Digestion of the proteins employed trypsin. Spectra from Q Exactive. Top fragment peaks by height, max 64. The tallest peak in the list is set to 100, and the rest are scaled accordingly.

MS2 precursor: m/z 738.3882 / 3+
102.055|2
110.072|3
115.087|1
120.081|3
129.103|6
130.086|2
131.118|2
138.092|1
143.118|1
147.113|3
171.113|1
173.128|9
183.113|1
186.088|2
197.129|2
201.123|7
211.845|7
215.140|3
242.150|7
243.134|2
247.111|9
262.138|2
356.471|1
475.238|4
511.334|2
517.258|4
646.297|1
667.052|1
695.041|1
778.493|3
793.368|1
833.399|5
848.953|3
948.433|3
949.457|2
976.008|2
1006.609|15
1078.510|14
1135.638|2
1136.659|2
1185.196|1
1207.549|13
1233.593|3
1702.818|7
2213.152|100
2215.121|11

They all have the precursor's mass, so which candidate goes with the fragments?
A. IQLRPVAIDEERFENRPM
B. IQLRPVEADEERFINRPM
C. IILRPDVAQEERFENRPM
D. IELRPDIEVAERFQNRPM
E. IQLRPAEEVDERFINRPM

A: IQLRPVAIDEERFENRPM. Matched b and y ions by option: 15 for A, 6 for B, 11 for C, 4 for D and 6 for E.

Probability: 99%
Assignments: 247.11 -> y2 +PM | 517.26 -> y4 +NR | 646.30 -> y5 +E | 793.37 -> y6 +F | 949.46 -> y7 +R | 475.24 -> y7++ | 1078.51 -> y8 +E | 1207.55 -> y9 +E | 1702.82 -> y14 | 242.15 -> b2 +IQ | 511.33 -> b4 +LR | 778.49 -> b7 +PVA | 1006.61 -> b9 +ID | 1135.64 -> b10 +E | 848.95 -> b14++ | 2213.15 -> precursor | 102.06 -> imm E | 120.08 -> imm F